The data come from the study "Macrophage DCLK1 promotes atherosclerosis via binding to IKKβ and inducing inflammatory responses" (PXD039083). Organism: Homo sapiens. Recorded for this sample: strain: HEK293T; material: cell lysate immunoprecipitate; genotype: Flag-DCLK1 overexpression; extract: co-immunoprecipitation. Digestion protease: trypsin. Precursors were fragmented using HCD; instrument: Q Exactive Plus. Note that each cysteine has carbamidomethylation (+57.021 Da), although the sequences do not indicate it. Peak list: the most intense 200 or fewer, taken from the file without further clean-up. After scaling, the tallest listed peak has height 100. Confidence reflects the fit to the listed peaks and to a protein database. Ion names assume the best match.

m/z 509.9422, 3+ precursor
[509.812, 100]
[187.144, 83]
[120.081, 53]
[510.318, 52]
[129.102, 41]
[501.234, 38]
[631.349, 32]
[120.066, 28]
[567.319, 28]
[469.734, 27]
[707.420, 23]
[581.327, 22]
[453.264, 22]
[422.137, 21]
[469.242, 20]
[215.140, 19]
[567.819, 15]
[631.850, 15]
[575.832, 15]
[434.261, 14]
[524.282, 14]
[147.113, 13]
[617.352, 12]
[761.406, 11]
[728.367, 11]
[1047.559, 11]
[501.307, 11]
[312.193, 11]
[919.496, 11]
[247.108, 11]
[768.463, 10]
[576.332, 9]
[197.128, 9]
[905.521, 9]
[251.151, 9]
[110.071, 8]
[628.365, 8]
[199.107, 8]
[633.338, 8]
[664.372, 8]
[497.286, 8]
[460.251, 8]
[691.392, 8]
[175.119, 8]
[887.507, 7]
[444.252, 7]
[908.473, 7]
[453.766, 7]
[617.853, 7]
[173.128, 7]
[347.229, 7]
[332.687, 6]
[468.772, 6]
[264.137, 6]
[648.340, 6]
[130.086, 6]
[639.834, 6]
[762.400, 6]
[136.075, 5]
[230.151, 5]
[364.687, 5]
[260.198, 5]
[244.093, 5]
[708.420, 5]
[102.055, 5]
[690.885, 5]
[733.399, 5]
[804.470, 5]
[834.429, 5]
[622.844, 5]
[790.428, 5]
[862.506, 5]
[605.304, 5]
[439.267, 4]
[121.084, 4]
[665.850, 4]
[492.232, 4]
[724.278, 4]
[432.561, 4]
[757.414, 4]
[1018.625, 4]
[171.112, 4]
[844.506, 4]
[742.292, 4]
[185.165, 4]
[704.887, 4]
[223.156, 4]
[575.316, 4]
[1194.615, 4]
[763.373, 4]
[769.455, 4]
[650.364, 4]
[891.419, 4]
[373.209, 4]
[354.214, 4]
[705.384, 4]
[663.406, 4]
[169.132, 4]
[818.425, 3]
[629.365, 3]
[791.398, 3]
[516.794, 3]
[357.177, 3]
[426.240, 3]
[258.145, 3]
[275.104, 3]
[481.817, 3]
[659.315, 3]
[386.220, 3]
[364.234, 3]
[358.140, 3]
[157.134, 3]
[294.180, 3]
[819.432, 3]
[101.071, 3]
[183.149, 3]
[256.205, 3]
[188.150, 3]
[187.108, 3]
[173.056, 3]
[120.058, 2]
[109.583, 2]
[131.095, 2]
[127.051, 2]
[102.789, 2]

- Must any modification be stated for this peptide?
  No, there is none to report.

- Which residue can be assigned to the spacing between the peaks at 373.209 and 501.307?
  The residue mass of lysine (K) is 128.095, which matches the gap of 128.098.

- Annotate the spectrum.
    120.066 y1 +T
  215.140 b2 +TI
  373.209 b4 +GT
  501.307 b5 +K
  768.463 b8 +PVA
  905.521 b9 +H
  453.264 b9²⁺
  567.319 b11²⁺ +ID
  631.349 b12²⁺ +Q
  704.887 b13²⁺ +F
  102.055 y1-H2O
  648.340 y12-H2O²⁺
  197.128 b2-H2O
  581.327 b6-NH3
  887.507 b9-H2O
  187.144 a2
  357.177 int(IDQ)
  633.338 int(PVAHID)
  101.071 immonium Q
  110.071 immonium H
  120.081 immonium F
  121.084 immonium F isotope
  188.150 a2 isotope
  453.766 b9²⁺ isotope
  567.819 b11²⁺ isotope
  631.850 b12²⁺ isotope
  705.384 b13²⁺ isotope

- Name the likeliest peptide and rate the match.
  1. TIGTKPVAHIDQFT (confidence 0.99)